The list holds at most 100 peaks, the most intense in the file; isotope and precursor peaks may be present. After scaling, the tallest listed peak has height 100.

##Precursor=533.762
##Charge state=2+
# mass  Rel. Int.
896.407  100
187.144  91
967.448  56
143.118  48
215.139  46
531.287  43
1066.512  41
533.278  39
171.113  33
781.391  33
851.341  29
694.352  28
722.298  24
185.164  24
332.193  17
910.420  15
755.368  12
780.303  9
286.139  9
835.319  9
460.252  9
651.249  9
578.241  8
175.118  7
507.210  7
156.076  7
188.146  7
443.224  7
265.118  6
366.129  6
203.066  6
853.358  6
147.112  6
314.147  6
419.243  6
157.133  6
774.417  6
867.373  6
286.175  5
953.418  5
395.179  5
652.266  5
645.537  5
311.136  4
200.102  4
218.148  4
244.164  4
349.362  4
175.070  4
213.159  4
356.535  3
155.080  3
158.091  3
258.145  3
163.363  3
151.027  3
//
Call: VADSYAQNAK, 0.99
Modifications: none | Monoisotopic mass: 1065.5091 Da | Intensity explained: 52% | Cleavages seen: 9 of 9 | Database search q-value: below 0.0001 | Taxon: Homo sapiens | Neutral mass: 1065.509 Da | Specificity: one end was not made by the enzyme
Labelled peaks: 896.407 (y8), 967.448 (y9), 143.118 (a2), 531.287 (y5), 1066.512 (prec), 171.113 (b2), 781.391 (y7), 694.352 (y6), 332.193 (y3), 286.139 (b3), 460.252 (y4), 443.224 (y4-NH3), 366.129 (int(DSY)), 203.066 (int(DS)), 147.112 (y1), 314.147 (int(AQN)), 200.102 (int(AQ)), 218.148 (y2), 175.070 (int(DS-CO)), 258.145 (a3)

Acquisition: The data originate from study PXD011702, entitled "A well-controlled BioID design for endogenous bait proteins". Organism of origin: Homo sapiens. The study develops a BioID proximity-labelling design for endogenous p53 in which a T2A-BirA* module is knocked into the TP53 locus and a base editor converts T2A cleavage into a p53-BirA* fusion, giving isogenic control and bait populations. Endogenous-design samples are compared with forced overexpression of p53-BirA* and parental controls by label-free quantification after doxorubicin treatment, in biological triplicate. HCT116 cells, doxorubicin 1 µM and biotin 50 µM for 24 h, RIPA lysis, streptavidin bead enrichment of biotinylated proteins, on-bead trypsin digestion, label-free LC-MS/MS on Q Exactive (HCD). Recorded for this sample: strain: HCT116; material: cells; treatment: doxorubicin and biotin; dose: doxorubicin 1 µM; biotin 50 µM; time: 24 h; medium: McCoy's 5A with dialyzed FBS; extract: streptavidin enrichment of biotinylated proteins. The protease used was trypsin. Analysis was carried out on Q Exactive. Multiply charged fragments may be listed at their singly charged m/z, since the data were charge-deconvoluted.